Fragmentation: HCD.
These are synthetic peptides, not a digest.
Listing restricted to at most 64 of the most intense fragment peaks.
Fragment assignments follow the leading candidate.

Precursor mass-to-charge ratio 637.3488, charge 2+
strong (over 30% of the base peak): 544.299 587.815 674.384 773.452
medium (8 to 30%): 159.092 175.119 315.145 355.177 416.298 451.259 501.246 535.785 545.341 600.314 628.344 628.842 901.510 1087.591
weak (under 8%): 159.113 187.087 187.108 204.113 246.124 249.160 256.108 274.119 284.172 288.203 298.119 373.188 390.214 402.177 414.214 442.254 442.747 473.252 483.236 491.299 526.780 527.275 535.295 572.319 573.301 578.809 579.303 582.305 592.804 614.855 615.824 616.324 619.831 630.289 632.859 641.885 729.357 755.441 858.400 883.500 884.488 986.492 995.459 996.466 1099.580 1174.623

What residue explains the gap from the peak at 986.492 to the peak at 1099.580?
Observed difference: 113.088. Matching residue: leucine or isoleucine (L/I). Residue mass: 113.084.

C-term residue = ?
Arginine (R)

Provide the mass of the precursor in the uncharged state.
The neutral mass is 1272.683 Da, from (m/z − 1.00728) × 2.

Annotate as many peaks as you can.
159.09 (Imm-W) | 159.11 (a(2)) | 175.12 (y(1)) | 187.11 (b(2)) | 246.12 (int. SW-CO) | 256.11 (int. SW-H2O) | 274.12 (int. SW) | 288.20 (y(2)) | 315.15 (int. WQ) | 355.18 (b(3)-H2O) | 373.19 (b(3)) | 402.18 (int. SWQ) | 414.21 (int. WQV) | 416.30 (y(3)) | 442.25 (y(7)-H2O 2+) | 442.75 (y(7)-NH3 2+) | 451.26 (y(7) 2+) | 473.25 (a(4)) | 483.24 (b(4)-H2O) | 501.25 (b(4)) | 535.30 (y(8)-H2O 2+) | 535.79 (y(8)-NH3 2+) | 544.30 (y(8) 2+) | 545.34 (y(4)) | 572.32 (a(5)) | 578.81 (y(9)-H2O 2+) | 579.30 (y(9)-NH3 2+) | 582.31 (b(5)-H2O) | 587.82 (y(9) 2+) | 600.31 (b(5)) | 628.34 (precursor-H2O 2+) | 628.84 (precursor-NH3 2+) | 674.38 (y(5)) | 729.36 (b(6)) | 755.44 (y(6)-H2O) | 773.45 (y(6)) | 858.40 (b(7)) | 883.50 (y(7)-H2O) | 884.49 (y(7)-NH3) | 901.51 (y(7)) | 986.49 (b(8)) | 1087.59 (y(8)) | 1099.58 (b(9)) | 1174.62 (y(9))

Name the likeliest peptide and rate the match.
VSWQVEEKLR
ID confidence: confident, 99%

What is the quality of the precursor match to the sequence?
The calculated m/z is 637.3486, so the error is +0.3 ppm.